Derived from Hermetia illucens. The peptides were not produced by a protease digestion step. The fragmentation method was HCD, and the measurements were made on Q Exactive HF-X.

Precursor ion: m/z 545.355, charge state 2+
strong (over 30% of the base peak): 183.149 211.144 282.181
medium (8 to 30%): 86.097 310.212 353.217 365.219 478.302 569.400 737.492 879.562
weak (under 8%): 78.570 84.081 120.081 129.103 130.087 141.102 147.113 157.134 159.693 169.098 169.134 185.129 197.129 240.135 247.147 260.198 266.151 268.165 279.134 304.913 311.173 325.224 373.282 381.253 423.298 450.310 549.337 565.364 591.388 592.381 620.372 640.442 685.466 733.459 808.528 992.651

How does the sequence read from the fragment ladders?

Neutral mass 1088.695 Da (precursor m/z 545.355, 2+).

Stepping through the y ions from the C-terminus, beginning from water plus a proton (19.018):
y1 147.113: +128.095 = K
y2 260.198: +113.085 = L/I
y3 373.282: +113.084 = L/I
y5 569.400: +196.118 = a gap, perhaps P + V
y6 640.442: +71.042 = A
y7 737.492: +97.050 = P
y8 808.528: +71.036 = A
y9 879.562: +71.034 = A
y10 992.651: +113.089 = L/I
Step from the last y ion to MH+: 97.05 = P

The b ladder begins at 1.007 (a proton) and is read from the N-terminus:
b2 211.144: +210.137 = a gap, perhaps L/I + P
b3 282.181: +71.037 = A
b4 353.217: +71.036 = A

What the steps support is PLAAPA[196.118]LLK; they leave the rest open. L is written for L/I.

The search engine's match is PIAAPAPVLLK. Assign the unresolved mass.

PV accounts for the 196.118 gap (calc. 196.121).
Total: 1088.696 Da calculated, 1088.695 Da from the precursor.

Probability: 0.99
Fragment annotation:
84.081,imm K-NH3
86.097,imm L/I
129.103,y1-H2O
130.087,y1-NH3
141.102,int. AP-CO
147.113,y1
157.134,int. IA-CO
169.098,int. AP
169.134,int. PV-CO
183.149,a2
185.129,int. IA
197.129,int. PV
211.144,b2
240.135,int. AAP
260.198,y2
266.151,int. PAP
268.165,int. APV
282.181,b3
310.212,int. PVL
311.173,int. AAPA
325.224,a4
353.217,b4
365.219,int. PAPV
373.282,y3
423.298,int. PVLL
478.302,int. PAPVL
569.400,y5
591.388,int. PAPVLL
640.442,y6
737.492,y7
808.528,y8
879.562,y9
992.651,y10